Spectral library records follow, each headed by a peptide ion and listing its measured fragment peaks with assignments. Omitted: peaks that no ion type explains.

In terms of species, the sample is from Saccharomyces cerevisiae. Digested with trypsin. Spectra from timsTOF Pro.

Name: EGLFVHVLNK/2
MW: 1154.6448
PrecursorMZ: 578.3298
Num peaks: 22
261.1544 5 y2
272.1594 5 a3
300.1527 10 b3
357.2126 5 y3-NH3
374.2383 10 y3
428.7539 5 y7^2
429.2108 9 b4-H2O
447.2241 5 b4
473.3043 12 y4
483.2683 7 internal FVHV
485.2975 4 y8^2
546.2894 8 b5
569.3223 39 parent-H2O^2
610.3643 41 y5
665.3375 8 b6-H2O
683.3468 11 b6
709.4338 33 y6
782.4202 8 b7
856.5032 22 y7
877.4839 4 b8-H2O
1026.6110 9 y9
1155.6499 100 parent
Probability correct: 0.99

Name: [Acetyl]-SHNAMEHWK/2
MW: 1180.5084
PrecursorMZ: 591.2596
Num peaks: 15
267.1074 6 b2
333.1903 3 y2
381.1520 5 b3
425.1683 3 b7^2
452.1845 10 b4
518.2322 3 y8-NH3^2
599.2874 2 y4
695.2448 2 b6-NH3
712.2696 8 b6
730.3372 3 y5
801.3661 6 y6
849.3282 8 b7
915.4116 6 y7
1052.4742 17 y8
1181.5125 100 parent
Probability correct: 0.99